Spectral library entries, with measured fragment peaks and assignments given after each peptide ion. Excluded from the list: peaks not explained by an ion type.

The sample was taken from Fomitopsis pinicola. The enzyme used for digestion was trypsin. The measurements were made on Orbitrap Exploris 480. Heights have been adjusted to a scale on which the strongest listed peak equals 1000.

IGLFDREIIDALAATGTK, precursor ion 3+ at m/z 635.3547
BEGIN PEAKS
120.08; 659 = Imm-F
147.11; 359 = y1
171.11; 308 = b2
305.18; 320 = y3
406.23; 626 = y4
548.31; 1000 = y6
661.38; 369 = y7
732.43; 440 = y8
810.92; 471 = y15++
831.45; 477 = b7
895.99; 897 = y17++
916.53; 443 = a8
944.52; 475 = b8
END PEAKS
Posterior probability: 0.99

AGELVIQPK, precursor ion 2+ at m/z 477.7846
BEGIN PEAKS
129.07; 603 = b2
129.10; 282 = y1-H2O
130.09; 110 = y1-NH3
147.11; 143 = y1
159.08; 102 = internal GE-CO
185.17; 123 = internal LV-CO
187.07; 127 = internal GE
213.16; 149 = internal LV
242.15; 136 = internal IQ
244.17; 1000 = y2
258.11; 515 = b3
300.16; 116 = internal GEL
354.21; 96 = y3-H2O
355.20; 328 = y3-NH3
371.19; 99 = b4
372.22; 106 = y3
485.31; 377 = y4
584.38; 460 = y5
697.46; 332 = y6
END PEAKS
Posterior probability: 0.99

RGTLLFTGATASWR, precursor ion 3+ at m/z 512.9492
BEGIN PEAKS
120.08; 1000 = Imm-F
145.10; 55 = internal AT-CO
159.08; 114 = internal GT
159.09; 80 = Imm-W
173.09; 82 = internal AT
175.12; 227 = y1
400.27; 88 = a4
415.24; 64 = b8-NH3++
428.26; 224 = b4
448.23; 234 = y3
519.27; 275 = y4
541.35; 646 = b5
620.31; 321 = y5
660.42; 180 = a6
688.42; 384 = b6
691.35; 144 = y6
730.36; 65 = y7-H2O
748.38; 437 = y7
831.42; 88 = y8-H2O
846.48; 115 = b8
849.42; 190 = y8
917.54; 64 = b9
END PEAKS
Posterior probability: 0.99